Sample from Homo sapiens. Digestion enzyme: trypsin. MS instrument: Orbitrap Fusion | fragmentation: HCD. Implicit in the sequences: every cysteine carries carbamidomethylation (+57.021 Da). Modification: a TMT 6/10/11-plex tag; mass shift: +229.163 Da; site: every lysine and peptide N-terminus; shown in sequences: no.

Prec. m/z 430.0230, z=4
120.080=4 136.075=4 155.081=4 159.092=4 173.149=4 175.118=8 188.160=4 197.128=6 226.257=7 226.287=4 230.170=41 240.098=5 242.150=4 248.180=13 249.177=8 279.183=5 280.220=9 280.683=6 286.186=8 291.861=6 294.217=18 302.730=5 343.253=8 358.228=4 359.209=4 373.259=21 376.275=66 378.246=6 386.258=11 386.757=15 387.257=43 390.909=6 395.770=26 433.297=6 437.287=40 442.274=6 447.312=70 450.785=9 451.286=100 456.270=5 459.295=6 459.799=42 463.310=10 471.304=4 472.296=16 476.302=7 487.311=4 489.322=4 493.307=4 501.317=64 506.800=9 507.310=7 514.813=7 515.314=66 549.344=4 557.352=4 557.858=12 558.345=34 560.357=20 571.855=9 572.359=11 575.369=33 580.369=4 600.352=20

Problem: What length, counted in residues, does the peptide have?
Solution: Length: 8 residues.

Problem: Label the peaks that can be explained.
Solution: 159.092 = Imm-W | 230.170 = intact tag | 242.150 = internal QL | 294.217 = b1²⁺ | 376.275 = y1 | 387.257 = b2²⁺ | 447.312 = y2 | 451.286 = b3²⁺ | 506.800 = b4-NH3²⁺ | 515.314 = b4²⁺ | 558.345 = y3-NH3 | 571.855 = b5²⁺ | 572.359 = b5²⁺+i | 575.369 = y3

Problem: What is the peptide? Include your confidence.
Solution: KWQQLQAK
Posterior probability: 99%
Next best: n/a